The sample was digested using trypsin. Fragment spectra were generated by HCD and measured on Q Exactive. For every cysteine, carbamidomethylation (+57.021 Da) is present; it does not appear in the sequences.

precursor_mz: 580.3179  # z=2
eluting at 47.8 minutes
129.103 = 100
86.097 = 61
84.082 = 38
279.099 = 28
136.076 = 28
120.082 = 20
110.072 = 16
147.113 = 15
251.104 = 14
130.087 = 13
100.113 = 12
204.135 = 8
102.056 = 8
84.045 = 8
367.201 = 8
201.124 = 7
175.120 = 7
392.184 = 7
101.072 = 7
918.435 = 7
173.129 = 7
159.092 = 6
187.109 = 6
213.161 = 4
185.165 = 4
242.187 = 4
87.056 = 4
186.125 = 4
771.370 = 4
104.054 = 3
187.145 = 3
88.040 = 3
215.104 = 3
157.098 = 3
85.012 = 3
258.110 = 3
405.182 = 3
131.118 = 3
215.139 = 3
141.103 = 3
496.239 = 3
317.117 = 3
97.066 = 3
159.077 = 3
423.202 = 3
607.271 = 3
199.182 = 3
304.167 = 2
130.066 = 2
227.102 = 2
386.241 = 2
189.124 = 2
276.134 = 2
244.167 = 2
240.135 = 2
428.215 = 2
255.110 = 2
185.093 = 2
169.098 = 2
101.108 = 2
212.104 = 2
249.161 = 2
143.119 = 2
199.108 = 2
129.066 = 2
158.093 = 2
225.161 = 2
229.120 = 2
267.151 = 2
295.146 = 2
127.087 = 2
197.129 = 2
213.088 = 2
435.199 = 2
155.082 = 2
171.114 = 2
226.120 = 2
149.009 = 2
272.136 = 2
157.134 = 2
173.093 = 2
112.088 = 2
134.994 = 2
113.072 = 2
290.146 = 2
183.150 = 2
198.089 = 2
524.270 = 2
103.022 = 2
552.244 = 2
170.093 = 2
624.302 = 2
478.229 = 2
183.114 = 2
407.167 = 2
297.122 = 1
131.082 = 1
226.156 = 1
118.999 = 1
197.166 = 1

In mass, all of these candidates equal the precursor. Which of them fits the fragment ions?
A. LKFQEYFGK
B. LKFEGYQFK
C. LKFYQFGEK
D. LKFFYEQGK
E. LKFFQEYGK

Answer: E, LKFFQEYGK.

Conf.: fairly confident
Matched peaks:
- 147.113: y_1
- 204.135: y_2
- 367.201: y_3
- 496.239: y_4
- 624.302: y_5
- 771.370: y_6
- 918.435: y_7
- 242.187: b_2
- 129.103: y_1-H2O
- 130.087: y_1-NH3
- 186.125: y_2-H2O
- 187.109: y_2-NH3
- 478.229: y_4-H2O
- 607.271: y_5-NH3
- 225.161: b_2-NH3
- 405.182: internal FQE
- 423.202: internal FFQ
- 552.244: internal FFQE
- 84.045: E-H2O immonium
- 84.082: K-NH3 immonium
- 86.097: L/I immonium
- 101.072: Q immonium
- 101.108: K immonium
- 102.056: E immonium
- 120.082: F immonium
- 136.076: Y immonium